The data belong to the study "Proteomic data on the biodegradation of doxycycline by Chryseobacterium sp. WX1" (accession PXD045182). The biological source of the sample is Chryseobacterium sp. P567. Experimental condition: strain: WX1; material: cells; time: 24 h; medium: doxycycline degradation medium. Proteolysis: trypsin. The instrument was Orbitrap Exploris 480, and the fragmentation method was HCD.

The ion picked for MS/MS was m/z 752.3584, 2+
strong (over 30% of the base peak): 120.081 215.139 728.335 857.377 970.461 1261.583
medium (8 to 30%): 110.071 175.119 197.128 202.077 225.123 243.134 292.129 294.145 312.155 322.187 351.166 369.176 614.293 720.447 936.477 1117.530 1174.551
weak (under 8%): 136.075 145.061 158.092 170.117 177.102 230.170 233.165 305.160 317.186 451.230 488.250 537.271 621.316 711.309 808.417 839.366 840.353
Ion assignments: 175.12 [y_1] | 322.19 [y_2] | 451.23 [y_3] | 614.29 [y_4] | 728.34 [y_5] | 857.38 [y_6] | 970.46 [y_7] | 1117.53 [y_8] | 1174.55 [y_9] | 1261.58 [y_10] | 243.13 [b_2] | 158.09 [y_1-NH3] | 305.16 [y_2-NH3] | 711.31 [y_5-NH3] | 839.37 [y_6-H2O] | 840.35 [y_6-NH3] | 225.12 [b_2-H2O] | 312.16 [b_3-H2O] | 369.18 [b_4-H2O] | 215.14 [a_2] | 145.06 [int(SG)] | 292.13 [int(SGF)] | 120.08 [imm(F)] | 136.08 [imm(Y)]
Match: EISGFLENYEFR
Conf.: 99%
Also possible: none
Modifications: none
Calculated mass: 1502.7042 Da
Cleavages seen: 10 of 11
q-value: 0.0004
Order not shown by the fragments: E1-I2